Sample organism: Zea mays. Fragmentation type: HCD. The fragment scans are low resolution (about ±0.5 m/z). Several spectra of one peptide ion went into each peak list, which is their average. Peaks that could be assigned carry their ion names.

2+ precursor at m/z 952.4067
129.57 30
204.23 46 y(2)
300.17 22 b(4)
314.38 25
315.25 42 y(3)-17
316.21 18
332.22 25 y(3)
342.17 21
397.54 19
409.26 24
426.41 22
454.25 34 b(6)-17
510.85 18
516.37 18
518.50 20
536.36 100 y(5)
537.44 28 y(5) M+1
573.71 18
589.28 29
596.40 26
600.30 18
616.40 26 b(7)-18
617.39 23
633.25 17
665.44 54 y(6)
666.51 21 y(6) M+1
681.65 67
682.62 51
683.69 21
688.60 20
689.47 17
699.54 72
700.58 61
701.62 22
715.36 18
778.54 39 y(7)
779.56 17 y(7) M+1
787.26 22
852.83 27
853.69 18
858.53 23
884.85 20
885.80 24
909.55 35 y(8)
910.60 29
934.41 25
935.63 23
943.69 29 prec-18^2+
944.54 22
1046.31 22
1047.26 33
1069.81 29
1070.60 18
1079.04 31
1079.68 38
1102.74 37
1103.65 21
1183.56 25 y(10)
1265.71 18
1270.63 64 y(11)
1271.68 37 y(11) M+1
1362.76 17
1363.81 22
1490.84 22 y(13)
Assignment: AGNGNGYSNC[Carbamidomethyl]MLEGFQGK
ID confidence: 99%
Mods: carbamidomethylation on C10 | Calculated mass: 1902.7989 Da | Share of listed intensity explained: 35% | Backbone bonds with an ion: 10 of 17 | Order taken from the database: A1-G4, G6-Y7, N9-C10, G14-F15, G17-K18